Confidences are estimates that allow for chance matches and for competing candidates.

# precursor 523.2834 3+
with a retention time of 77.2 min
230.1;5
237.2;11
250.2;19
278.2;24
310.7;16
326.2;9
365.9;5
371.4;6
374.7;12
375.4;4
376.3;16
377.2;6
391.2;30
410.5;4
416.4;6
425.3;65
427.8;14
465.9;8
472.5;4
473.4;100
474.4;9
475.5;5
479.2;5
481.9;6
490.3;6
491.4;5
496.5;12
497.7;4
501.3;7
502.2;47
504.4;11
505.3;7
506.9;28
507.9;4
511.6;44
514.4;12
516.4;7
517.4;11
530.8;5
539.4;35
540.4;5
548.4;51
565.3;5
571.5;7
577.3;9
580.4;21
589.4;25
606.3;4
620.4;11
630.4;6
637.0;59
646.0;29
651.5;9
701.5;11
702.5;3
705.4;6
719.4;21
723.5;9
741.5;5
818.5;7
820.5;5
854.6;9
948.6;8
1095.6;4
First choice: NYIQSLTQM[+15.9949]PK[+229.1629]
Conf.: 99%
Theoretical neutral mass: 1566.8279 Da; Share of listed intensity explained: 68%; Bond coverage: 8 of 10; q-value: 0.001; Protein match: Mitogen-activated protein kinase 14 (MAPK14, Q16539); Location: 257-267; Taxon: Homo sapiens; Order not shown by the fragments: N1-Y2, Q4-S5
Peaks accounted for:
473.4: y2
425.3: y5++
637.0: y9-H2O++
548.4: b9++
502.2: b4-NH3
539.4: b9-H2O++
391.2: b3
646.0: y9++
589.4: y8++
278.2: b2
580.4: y8-H2O++
719.4: b6
250.2: a2
376.3: y1
310.7: y3++
374.7: y4++
237.2: y2++
517.4: p-H2O+++
620.4: y3
474.4: y2 isotope
465.9: b8-H2O++
948.6: b8
501.3: b4-H2O
481.9: y6++
820.5: b7
1095.6: b9
606.3: b5

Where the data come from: Sample: Homo sapiens. Conditions of this sample: run type: fraction series; strain: Jurkat; material: cells; health: T-cell acute lymphoblastic leukemia cell line; time: 4 hours; tmt channels: vehicle (DMSO) x3, ALV1 1 µM, ALV2 1 µM; fraction: 19. The proteins were cleaved with trypsin. The mass spectrometer used was Orbitrap Fusion Lumos, with CID as the fragmentation method. Fragment m/z values are accurate only to about 0.5.